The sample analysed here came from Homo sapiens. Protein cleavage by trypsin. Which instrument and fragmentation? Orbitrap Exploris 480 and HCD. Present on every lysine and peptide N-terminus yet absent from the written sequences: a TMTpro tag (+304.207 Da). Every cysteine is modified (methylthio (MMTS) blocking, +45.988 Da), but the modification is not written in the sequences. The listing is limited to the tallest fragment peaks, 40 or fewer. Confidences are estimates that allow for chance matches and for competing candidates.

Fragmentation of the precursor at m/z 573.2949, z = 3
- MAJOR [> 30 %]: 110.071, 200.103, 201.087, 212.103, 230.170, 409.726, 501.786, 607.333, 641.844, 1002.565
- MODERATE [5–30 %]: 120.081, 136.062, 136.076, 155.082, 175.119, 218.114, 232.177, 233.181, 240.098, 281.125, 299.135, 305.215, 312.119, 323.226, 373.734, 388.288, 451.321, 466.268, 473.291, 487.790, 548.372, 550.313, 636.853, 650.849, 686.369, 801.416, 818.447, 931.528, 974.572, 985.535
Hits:
1) RNQDLAPNSAEQA (99%)
Molecular formula: C64[13C]7H117N21[15N]2O26 | Theoretical neutral mass: 1716.8716 Da | Bond coverage: 8 of 12 | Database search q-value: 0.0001 | Taxon: Homo sapiens | Order not fixed by the main ion series: R1-D4, Q12-A13
Peak labels:
y2: 218.114
b4: 818.447
b4^2: 409.726
b5: 931.528
b5^2: 466.268
b6: 1002.565
b6^2: 501.786
b7^2: 550.313
b8^2: 607.333
b9^2: 650.849
b10^2: 686.369
y2-H2O: 200.103
y2-NH3: 201.087
b4-NH3: 801.416
b6-NH3: 985.535
b9-H2O^2: 641.844
a6: 974.572
int(PN): 212.103
int(PNS-H2O): 281.125
int(PNS): 299.135
intact tag: 305.215